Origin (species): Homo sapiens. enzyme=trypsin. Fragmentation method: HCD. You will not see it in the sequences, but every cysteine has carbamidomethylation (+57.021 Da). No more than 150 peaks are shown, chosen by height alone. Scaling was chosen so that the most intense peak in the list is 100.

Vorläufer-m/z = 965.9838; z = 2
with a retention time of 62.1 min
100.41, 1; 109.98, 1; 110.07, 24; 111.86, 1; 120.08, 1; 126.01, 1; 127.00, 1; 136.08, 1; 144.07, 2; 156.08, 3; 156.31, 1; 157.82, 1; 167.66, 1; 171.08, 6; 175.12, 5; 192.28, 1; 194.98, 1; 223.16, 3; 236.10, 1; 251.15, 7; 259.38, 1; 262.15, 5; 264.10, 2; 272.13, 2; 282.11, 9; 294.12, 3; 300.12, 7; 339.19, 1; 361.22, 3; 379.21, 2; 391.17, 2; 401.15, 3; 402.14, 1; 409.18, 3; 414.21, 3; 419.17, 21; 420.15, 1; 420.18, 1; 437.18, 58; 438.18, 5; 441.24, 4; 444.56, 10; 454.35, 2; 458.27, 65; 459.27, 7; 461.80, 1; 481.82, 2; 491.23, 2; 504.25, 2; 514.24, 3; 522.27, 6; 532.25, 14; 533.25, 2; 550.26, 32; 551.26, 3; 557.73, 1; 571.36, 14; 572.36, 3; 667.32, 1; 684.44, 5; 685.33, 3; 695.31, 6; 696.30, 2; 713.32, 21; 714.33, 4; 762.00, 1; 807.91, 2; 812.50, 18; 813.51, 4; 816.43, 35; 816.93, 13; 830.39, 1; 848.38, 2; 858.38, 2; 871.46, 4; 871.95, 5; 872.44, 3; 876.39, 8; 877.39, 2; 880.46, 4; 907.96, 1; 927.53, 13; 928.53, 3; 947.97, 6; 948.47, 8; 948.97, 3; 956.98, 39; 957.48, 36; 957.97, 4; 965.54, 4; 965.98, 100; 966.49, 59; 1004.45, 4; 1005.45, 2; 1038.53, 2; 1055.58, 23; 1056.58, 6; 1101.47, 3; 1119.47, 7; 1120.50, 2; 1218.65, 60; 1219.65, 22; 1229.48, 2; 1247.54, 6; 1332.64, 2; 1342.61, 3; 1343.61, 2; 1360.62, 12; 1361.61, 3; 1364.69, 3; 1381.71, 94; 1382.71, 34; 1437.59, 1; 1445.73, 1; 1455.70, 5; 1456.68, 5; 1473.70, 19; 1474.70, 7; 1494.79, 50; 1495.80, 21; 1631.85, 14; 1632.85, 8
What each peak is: {"175.12": "y1", "262.15": "y2", "361.22": "y3", "458.27": "y4", "571.36": "y5", "684.44": "y6", "812.50": "y7", "927.53": "y8", "1055.58": "y9", "1218.65": "y10", "1381.71": "y11", "1494.79": "y12", "1631.85": "y13", "816.43": "y13 2+", "880.46": "y14 2+", "300.12": "b2", "437.18": "b3", "550.26": "b4", "713.32": "b5", "876.39": "b6", "1004.45": "b7", "1119.47": "b8", "1247.54": "b9", "1360.62": "b10", "1473.70": "b11", "441.24": "y4-NH3", "1364.69": "y11-NH3", "807.91": "y13-NH3 2+", "871.46": "y14-H2O 2+", "871.95": "y14-NH3 2+", "282.11": "b2-H2O", "419.17": "b3-H2O", "420.15": "b3-NH3", "532.25": "b4-H2O", "695.31": "b5-H2O", "696.30": "b5-NH3", "858.38": "b6-H2O", "1101.47": "b8-H2O", "1342.61": "b10-H2O", "1456.68": "b11-NH3", "144.07": "a1", "272.13": "a2", "409.18": "a3", "522.27": "a4", "685.33": "a5", "956.98": "p-H2O 2+", "965.98": "p 2+", "223.16": "HL-CO internal", "251.15": "HL internal", "379.21": "QHL internal", "414.21": "HLY internal", "110.07": "imm(H)", "136.08": "imm(Y)", "438.18": "b3 isotope", "459.27": "y4 isotope", "533.25": "b4-H2O isotope", "551.26": "b4 isotope", "572.36": "y5 isotope", "714.33": "b5 isotope", "813.51": "y7 isotope", "816.93": "y13 2+ isotope", "872.44": "y14-NH3 2+ isotope", "877.39": "b6 isotope", "928.53": "y8 isotope", "957.48": "p-H2O 2+ isotope", "966.49": "p 2+ isotope", "1005.45": "b7 isotope", "1219.65": "y10 isotope", "1343.61": "b10-H2O isotope", "1361.61": "b10 isotope", "1382.71": "y11 isotope", "1474.70": "b11 isotope", "1495.80": "y12 isotope", "1632.85": "y13 isotope"}
Proposed sequence: [Acetyl]-EQHLYYQDQLLPVSR
Confidence in the match: very high, 99%
PTMs: acetylation on the N-terminus
Precursor error: -2.8 ppm
Backbone bonds with an ion: 14 of 14
Neutral mass: 1929.953 Da